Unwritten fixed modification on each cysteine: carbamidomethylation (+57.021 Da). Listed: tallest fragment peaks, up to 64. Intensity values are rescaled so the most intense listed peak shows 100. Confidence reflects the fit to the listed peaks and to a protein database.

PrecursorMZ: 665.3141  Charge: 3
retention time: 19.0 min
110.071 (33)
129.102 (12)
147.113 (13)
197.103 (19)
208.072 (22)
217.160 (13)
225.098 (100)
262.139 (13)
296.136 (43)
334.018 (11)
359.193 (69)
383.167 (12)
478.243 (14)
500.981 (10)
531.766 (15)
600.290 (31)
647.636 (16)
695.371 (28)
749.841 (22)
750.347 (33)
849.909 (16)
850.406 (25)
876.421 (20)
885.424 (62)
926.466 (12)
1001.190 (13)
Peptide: SHASLPSDHHETPPAAPDK
ID confidence: 0.99
Monoisotopic mass: 1992.9290 Da; Error: -4.3 ppm; Intensity explained: 86%; Cleavages seen: 10 of 18; From protein: Neural cell adhesion molecule L1-like protein (Chl1, P70232); Stretches of unproven order: S1-H2, P6-D8, H10-T12, P13-A16
Interpreted peaks:
mz,ion
147.113,y1
262.139,y2
359.193,y3
695.371,y7
531.766,y10^2+
600.290,y11^2+
749.841,y14^2+
849.909,y16^2+
885.424,y17^2+
225.098,b2
296.136,b3
383.167,b4
129.102,y1-18
876.421,y17-18^2+
478.243,b5-18
197.103,a2
110.071,imm. H
750.347,y14^2+ iso1
850.406,y16^2+ iso1

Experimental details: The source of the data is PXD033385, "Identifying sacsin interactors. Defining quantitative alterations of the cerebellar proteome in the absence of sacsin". The study's record names Homo sapiens and Mus musculus. Experimental condition: strain: C57BL/6; material: cerebellum; genotype: wild type; extract: whole tissue lysate (8 M urea); method: Orbitrap Exploris 480. The protease here was trypsin. How were the ions fragmented? By HCD.